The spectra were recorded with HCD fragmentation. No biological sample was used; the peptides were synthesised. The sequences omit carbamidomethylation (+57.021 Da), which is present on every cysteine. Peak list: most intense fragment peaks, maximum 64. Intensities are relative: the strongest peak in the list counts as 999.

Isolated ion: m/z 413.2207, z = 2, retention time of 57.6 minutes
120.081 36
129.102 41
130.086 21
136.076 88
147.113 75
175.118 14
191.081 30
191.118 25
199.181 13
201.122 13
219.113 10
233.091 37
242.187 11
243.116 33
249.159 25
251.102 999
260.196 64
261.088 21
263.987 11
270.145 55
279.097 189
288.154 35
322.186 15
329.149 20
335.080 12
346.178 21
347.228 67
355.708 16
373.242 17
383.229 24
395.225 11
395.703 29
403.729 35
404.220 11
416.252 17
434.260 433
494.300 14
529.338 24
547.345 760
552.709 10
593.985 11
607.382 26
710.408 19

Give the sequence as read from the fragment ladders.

A precursor at m/z 413.2207 with charge 2+ means a neutral mass of 824.427 Da.

y series (read from the C-terminus; start 19.018, water plus a proton):
y1 147.113: +128.095 = K
y2 260.196: +113.083 = L/I
y3 347.228: +87.032 = S
y4 434.260: +87.032 = S
y5 547.345: +113.085 = L/I
y6 710.408: +163.063 = Y
Step from the last y ion to MH+: 115.03 = D

DYISSLK, calculated mass 824.428 Da, is the peptide that was matched. These steps cannot tell L from I.

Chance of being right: 99%
Ions assigned: 251.102 is a2, 547.345 is y5, 434.260 is y4, 279.097 is b2, 136.076 is imm(Y), 147.113 is y1, 347.228 is y3, 260.196 is y2, 270.145 is ISS-H2O internal, 129.102 is y1-H2O, 288.154 is ISS internal, 529.338 is y5-H2O, 130.086 is y1-NH3, 261.088 is b2-H2O, 710.408 is y6, 416.252 is y4-H2O, 355.708 is y6++, 201.122 is IS internal, 242.187 is y2-H2O, 404.220 is parent-H2O++